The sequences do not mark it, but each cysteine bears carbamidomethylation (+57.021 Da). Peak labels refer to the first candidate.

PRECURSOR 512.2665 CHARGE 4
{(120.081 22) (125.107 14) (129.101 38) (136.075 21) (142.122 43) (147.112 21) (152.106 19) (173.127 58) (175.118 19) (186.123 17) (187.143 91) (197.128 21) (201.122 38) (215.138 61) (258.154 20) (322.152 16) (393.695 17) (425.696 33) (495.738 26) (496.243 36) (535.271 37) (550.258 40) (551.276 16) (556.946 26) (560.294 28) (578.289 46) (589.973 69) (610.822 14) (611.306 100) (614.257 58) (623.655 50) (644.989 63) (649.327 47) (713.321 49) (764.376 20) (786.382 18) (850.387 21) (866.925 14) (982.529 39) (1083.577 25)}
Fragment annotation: [(175.118, "y1 +R"), (322.152, "y2 +M[Oxidation]"), (614.257, "y4 +YE"), (713.321, "y5 +V"), (850.387, "y6 +H"), (425.696, "y6++"), (535.271, "y14+++"), (866.925, "y15++ +E"), (578.289, "y15+++"), (611.306, "y16+++ +V"), (644.989, "y17+++ +T"), (215.138, "b2 +LT"), (258.154, "y2-CH4SO"), (550.258, "y4-CH4SO"), (649.327, "y5-CH4SO"), (786.382, "y6-CH4SO"), (393.695, "y6-CH4SO++"), (197.128, "b2-H2O"), (187.143, "a2"), (173.127, "int. TV-CO"), (201.122, "int. TV"), (136.075, "Imm-Y")]
Top candidate: LTVEARPSVAATHVYEM[Oxidation]R, secure, 99%
Precursor mass error: +0.2 ppm
Explained intensity: 63%
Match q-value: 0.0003

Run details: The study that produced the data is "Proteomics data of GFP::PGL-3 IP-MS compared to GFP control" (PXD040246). The material is from Caenorhabditis elegans. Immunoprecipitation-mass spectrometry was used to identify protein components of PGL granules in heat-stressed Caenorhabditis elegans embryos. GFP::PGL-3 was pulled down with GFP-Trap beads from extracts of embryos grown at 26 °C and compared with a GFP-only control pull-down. Conditions of this sample: material: embryos; treatment: heat stress (26 °C); extract: GFP-Trap immunoprecipitation. The proteins had been digested by trypsin. Recorded with HCD fragmentation (instrument: Orbitrap Exploris 480).